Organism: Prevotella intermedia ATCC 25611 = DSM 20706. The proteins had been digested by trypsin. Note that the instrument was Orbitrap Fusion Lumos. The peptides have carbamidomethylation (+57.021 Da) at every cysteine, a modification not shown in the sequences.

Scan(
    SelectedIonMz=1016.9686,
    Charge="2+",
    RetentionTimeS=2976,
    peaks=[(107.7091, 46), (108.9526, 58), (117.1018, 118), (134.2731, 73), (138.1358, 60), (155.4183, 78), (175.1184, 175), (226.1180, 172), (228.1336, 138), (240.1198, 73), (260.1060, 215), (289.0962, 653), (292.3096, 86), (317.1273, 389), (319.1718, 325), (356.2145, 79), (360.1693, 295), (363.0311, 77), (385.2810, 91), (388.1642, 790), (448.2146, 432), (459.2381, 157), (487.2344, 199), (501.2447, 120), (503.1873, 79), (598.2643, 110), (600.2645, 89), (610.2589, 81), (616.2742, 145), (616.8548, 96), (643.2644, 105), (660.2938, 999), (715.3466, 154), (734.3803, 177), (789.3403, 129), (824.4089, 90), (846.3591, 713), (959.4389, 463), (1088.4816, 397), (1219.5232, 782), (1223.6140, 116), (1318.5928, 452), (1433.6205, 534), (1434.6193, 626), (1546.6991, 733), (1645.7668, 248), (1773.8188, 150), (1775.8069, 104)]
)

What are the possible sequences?
VCGAVLDVMELGEPDESGR
Probability correct: 99%
Close rivals: -

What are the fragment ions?
mz,ion
175.1184,y1
319.1718,y3
448.2146,y4
660.2938,y6
789.3403,y7
846.3591,y8
959.4389,y9
1088.4816,y10
1219.5232,y11
610.2589,y11^2
1318.5928,y12
1433.6205,y13
1546.6991,y14
1645.7668,y15
1773.8188,y17
260.1060,b2
317.1273,b3
388.1642,b4
487.2344,b5
715.3466,b7
643.2644,y6-NH3
360.1693,a4
459.2381,a5
228.1336,internal GAV
289.0962,internal CGA
1434.6193,y13 13C

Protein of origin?
Glutamate synthase (NADPH), homotetrameric (gltA, A0A2M8M717), residues 675 to 693; it is shared, with other genes numbering 3.

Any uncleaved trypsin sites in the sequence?
No missed cleavages.